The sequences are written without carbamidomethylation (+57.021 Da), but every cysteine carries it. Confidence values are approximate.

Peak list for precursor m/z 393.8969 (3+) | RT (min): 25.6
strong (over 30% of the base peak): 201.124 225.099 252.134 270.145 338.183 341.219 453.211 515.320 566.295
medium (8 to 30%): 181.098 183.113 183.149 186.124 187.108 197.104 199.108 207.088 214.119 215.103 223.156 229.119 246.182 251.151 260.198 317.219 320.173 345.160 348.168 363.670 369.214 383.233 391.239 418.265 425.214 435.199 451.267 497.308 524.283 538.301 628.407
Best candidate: VDLSHIPTAVK (0.99)
Theoretical neutral mass: 1178.6659 Da | Precursor error: +2.5 ppm | Explained intensity: 57% | Backbone bonds with an ion: 7 of 10 | Measured neutral mass: 1178.669 Da | Cleavage: one end was not made by the enzyme | Order taken from the database: V1-D2, L3-S4, V10-K11
Labelled peaks: 187.11 -> a2 | 201.12 -> y4-NH3²⁺ | 215.10 -> b2 | 246.18 -> y2 | 252.13 -> internal PTA-H2O | 270.15 -> internal PTA | 317.22 -> y3 | 320.17 -> internal LSH-H2O | 338.18 -> internal LSH | 369.21 -> internal PTAV | 383.23 -> y7²⁺ | 418.27 -> y4 | 451.27 -> internal LSHI | 453.21 -> internal DLSH | 497.31 -> y5-H2O | 515.32 -> y5 | 628.41 -> y6

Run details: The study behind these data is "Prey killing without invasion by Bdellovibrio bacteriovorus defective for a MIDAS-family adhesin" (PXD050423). The sample: organism: Escherichia coli prey with Bdellovibrio bacteriovorus predator; strain: B. bacteriovorus HD100 Δbd0875 on E. coli S17-1; material: empty bdelloplasts enriched by Percoll gradient; genotype: predator deletion of bd0875 (MIDAS adhesin). Protein cleavage by trypsin. Fragment spectra were generated by HCD and measured on Q Exactive.